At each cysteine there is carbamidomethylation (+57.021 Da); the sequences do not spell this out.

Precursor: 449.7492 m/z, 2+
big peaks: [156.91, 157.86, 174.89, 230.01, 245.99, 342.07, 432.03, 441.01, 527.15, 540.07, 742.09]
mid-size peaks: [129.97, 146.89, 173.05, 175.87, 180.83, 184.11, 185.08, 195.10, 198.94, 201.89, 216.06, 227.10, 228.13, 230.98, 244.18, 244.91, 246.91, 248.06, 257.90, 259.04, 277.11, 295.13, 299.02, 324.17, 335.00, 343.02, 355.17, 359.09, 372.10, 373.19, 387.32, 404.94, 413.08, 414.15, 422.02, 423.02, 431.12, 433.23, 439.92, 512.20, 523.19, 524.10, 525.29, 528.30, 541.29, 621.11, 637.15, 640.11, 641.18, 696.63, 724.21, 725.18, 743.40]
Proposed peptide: RSQPAPSR
Estimated confidence: confident
PTMs: none
Elemental formula: C36H63N15O12
Calculated mass: 897.4781 Da
Mass error: +6.4 ppm
Explained intensity: 37%
Cleavages seen: 5 of 7
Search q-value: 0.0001
From protein: Cell division protein FtsN (ftsN, P29131)
Protein positions: 9-16
Precursor neutral mass: 897.484 Da
Peak assignments: 156.91: y1-H2O; 174.89: y1; 216.06: a2; 244.91: y2-NH3; 359.09: y3; 372.10: b3; 413.08: y4-NH3; 441.01: p-H2O^2; 523.19: b5-NH3; 527.15: y5; 528.30: y5 13C; 540.07: b5; 637.15: b6; 724.21: b7; 742.09: y7

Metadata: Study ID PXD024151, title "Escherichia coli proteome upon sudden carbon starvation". The analysed material came from Escherichia coli. Conditions of this sample: material: cells. enzyme=trypsin. These are CID spectra acquired on LTQ Orbitrap Elite. MS2 resolution: low (0.5 m/z tolerance).